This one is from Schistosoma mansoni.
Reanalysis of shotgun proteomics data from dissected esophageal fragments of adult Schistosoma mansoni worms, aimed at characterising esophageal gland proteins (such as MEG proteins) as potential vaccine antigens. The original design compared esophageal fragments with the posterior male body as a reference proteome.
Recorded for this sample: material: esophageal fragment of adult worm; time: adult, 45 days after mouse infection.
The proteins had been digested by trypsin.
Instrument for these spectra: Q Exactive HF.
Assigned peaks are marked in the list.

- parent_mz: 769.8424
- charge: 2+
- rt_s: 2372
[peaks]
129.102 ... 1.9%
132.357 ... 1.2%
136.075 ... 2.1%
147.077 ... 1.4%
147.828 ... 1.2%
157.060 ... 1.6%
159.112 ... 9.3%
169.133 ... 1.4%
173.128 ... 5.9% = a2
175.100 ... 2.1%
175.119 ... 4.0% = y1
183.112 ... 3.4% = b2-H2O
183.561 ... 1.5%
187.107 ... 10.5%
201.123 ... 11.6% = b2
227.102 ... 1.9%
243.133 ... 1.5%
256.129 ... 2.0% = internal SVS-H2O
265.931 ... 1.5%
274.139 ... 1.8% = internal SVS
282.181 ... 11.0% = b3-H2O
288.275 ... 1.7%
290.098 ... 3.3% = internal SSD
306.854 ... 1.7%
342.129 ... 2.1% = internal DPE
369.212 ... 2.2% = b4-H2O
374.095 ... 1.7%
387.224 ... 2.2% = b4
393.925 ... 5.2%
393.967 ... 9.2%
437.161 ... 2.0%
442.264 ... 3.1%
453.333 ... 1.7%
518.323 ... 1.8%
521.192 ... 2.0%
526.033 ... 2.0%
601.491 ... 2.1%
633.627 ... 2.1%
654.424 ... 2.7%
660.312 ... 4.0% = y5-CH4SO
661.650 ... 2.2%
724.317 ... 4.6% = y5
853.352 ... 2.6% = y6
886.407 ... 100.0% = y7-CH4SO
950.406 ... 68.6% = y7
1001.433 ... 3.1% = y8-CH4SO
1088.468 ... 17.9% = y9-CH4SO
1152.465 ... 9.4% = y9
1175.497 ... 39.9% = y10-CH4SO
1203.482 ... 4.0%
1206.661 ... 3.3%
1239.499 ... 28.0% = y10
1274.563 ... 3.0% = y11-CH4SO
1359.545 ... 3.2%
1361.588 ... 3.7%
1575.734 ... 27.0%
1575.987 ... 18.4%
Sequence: LSVSSDPEEC[Carbamidomethyl]M[Oxidation]LR, probability 99%
Modified residues: carbamidomethylation on C10 and oxidation on M11 | Molecular formula: C61H103N17O25S2 | Monoisotopic mass: 1537.6752 Da | Backbone bonds with an ion: 7 of 12 | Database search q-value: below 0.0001 | Precursor neutral mass: 1537.670 Da | Residues whose order the peaks leave open: L1-S2, S5-D6, E9-L12